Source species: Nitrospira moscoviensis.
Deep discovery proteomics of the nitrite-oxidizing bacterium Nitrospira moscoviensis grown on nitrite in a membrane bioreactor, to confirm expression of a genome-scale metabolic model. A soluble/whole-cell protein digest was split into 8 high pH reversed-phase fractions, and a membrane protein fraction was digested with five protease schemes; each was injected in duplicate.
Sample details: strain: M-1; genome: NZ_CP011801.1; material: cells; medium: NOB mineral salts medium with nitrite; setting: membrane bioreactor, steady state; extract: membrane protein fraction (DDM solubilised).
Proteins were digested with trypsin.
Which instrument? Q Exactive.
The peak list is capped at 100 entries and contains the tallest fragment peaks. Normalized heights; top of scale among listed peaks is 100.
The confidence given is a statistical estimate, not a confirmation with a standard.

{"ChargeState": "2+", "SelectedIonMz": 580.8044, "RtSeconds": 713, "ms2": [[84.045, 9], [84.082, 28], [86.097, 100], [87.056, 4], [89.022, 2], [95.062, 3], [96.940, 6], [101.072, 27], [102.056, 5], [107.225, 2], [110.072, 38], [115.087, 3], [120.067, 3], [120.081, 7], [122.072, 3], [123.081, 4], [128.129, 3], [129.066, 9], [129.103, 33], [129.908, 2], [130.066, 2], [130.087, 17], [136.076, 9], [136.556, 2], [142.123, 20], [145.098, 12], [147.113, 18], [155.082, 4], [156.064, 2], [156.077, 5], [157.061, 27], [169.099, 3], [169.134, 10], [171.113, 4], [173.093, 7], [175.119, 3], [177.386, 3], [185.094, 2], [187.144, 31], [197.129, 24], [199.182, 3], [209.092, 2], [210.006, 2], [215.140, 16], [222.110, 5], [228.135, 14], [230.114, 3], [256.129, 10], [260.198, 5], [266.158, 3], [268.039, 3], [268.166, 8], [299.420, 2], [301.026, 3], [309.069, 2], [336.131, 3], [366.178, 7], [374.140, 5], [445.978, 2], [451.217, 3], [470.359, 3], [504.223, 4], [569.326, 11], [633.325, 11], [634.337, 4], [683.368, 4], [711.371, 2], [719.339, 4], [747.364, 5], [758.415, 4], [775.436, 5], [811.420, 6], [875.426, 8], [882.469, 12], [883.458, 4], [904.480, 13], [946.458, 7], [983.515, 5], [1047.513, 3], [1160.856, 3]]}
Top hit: ITAGANPM[Oxidation]EIK (confidence 99%)
Chemical formula: C49H85N13O17S | Calculated monoisotopic mass: 1159.5907 Da | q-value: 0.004 | Source protein: Chaperonin GroEL (groEL, A0A0K2G9S5) | Position in protein: 106-116
Explained peaks:
E-H2O immonium: 84.045
K-NH3 immonium: 84.082
L/I immonium: 86.097
N immonium: 87.056
E immonium: 102.056
y1-H2O: 129.103
y1-NH3: 130.087
y1: 147.113
a2: 187.144
b2-H2O: 197.129
b2: 215.140
internal TAG: 230.114
y2: 260.198
b3-H2O: 268.166
internal PM[Oxidation]E: 374.140
y5-CH4SO: 569.326
y5: 633.325
y6-CH4SO: 683.368
y6: 747.364
y8: 875.426
y9-CH4SO: 882.469
y9: 946.458
y10-CH4SO: 983.515
y10: 1047.513